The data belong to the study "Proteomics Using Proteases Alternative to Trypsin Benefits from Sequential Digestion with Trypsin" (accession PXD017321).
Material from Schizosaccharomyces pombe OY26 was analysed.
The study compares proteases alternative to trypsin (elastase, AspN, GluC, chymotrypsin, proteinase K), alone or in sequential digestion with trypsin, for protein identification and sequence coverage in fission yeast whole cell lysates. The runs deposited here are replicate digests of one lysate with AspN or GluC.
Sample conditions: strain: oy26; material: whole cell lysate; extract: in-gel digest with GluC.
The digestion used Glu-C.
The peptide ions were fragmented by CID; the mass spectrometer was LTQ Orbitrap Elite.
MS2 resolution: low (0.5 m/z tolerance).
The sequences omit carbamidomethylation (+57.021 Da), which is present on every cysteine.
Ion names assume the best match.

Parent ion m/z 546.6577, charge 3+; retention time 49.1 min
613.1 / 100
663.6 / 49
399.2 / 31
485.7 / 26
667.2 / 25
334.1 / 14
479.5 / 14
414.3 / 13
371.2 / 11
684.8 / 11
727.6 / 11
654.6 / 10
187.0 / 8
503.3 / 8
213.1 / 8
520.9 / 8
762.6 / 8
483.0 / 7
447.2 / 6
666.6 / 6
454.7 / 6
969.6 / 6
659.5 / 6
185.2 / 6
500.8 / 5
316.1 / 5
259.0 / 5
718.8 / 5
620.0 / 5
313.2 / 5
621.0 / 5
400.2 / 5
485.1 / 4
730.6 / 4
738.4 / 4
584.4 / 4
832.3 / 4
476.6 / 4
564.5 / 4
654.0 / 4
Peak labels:
185.2: b2
313.2: b3
414.3: b4
454.7: b10 2+
479.5: y15-H2O 3+
485.7: y10 2+ or y15 3+
520.9: y11 2+
564.5: y12 2+
613.1: y13 2+
654.6: y14-H2O 2+
659.5: y6
663.6: y14 2+
727.6: y15 2+
730.6: y7
969.6: y10
Top candidate: LAKTPSAPAAALKKAAE (prob. 99%)
Matched intensity: 57% | Bonds covered: 8 of 16 | From protein: Eukaryotic peptide chain release factor GTP-binding subunit (sup35, O74718) | Observed mass: 1636.951 Da